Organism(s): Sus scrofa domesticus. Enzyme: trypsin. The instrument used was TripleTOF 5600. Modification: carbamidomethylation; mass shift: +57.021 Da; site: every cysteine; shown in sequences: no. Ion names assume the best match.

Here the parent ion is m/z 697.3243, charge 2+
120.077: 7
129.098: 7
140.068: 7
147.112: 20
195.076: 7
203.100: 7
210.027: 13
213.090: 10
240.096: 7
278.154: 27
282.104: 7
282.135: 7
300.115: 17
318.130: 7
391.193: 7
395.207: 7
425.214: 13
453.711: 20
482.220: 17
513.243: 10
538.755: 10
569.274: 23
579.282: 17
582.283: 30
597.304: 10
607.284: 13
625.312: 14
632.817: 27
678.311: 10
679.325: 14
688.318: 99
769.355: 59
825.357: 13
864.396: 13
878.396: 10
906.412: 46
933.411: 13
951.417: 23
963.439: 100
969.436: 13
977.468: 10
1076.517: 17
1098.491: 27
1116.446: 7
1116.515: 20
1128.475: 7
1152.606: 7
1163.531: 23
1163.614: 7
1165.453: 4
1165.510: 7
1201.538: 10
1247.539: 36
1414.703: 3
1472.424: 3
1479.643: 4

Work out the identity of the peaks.
y1 +K at 147.112, y2 +M at 278.154, y3 +F at 425.214, y5 +GS at 569.274, y7 +AE at 769.355, y8 +H at 906.412, y8 2+ at 453.711, y9 +G at 963.439, y9 2+ at 482.220, y10 +L at 1076.517, y10 2+ at 538.755, y11 +S at 1163.531, y11 2+ at 582.283, b3 +ETS at 318.130, b10 at 969.436, b11 +F at 1116.515, b12 +M at 1247.539, b2-H2O at 213.090, b3-H2O at 300.115, b6-H2O at 607.284, b7-H2O at 678.311, b9-H2O at 864.396, b10-H2O at 951.417, b11-H2O at 1098.491, a2 at 203.100, p-H2O 2+ at 688.318, internal-SLGH at 395.207

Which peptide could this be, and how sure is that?
#1 ETSLGHAEGSFMK (confidence 99%)

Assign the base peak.
The peak at m/z 963.439 is assigned to y9, which represents the last 9 residues (GHAEGSFMK), charge 1+.

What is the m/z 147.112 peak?
The signal at m/z 147.112 is annotated y1: the last residue (K), charge 1+.

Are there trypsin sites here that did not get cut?
None present.